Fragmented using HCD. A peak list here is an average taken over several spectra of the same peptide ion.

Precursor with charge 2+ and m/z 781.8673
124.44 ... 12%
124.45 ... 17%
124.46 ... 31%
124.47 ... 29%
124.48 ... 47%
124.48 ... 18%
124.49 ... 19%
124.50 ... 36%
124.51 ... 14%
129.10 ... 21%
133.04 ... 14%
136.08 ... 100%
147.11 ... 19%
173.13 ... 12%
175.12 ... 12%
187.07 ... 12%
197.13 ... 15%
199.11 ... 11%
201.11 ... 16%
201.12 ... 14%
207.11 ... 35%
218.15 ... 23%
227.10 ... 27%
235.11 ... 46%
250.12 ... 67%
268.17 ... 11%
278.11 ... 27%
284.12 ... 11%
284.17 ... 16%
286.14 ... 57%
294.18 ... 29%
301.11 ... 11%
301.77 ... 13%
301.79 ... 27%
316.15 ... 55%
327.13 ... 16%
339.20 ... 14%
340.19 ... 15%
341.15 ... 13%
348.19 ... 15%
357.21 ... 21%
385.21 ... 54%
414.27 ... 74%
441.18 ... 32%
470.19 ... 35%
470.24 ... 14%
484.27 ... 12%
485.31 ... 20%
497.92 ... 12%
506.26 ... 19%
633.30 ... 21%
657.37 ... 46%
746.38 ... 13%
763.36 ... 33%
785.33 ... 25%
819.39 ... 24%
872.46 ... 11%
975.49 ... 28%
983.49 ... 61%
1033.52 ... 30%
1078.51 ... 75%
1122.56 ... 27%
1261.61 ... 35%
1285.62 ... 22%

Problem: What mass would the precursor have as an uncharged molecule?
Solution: Take the m/z, subtract 1.00728, multiply what remains by 2, and you get 1561.720 Da.

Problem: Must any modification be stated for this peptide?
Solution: Nope.

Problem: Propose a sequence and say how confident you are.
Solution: NYYFTQIYGEHK
Confidence: very high

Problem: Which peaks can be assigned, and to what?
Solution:
* 129.10 = y1-H2O
* 136.08 = Imm-Y
* 147.11 = y1
* 250.12 = a2
* 278.11 = b2
* 284.17 = y2
* 441.18 = b3
* 470.24 = y4
* 506.26 = internal TQIY
* 633.30 = y5
* 746.38 = y6
* 975.49 = y8
* 1122.56 = y9
* 1285.62 = y10

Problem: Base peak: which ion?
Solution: For m/z 136.08, the assignment is Imm-Y: the immonium ion of tyrosine.

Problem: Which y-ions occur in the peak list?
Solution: y1, y2, y4, y5, y6, y8, y9 and y10.

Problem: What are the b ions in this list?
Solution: b2 and b3.

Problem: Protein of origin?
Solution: Inner membrane ABC transporter ATP-binding protein YddA (yddA, P31826), residues 120 to 131.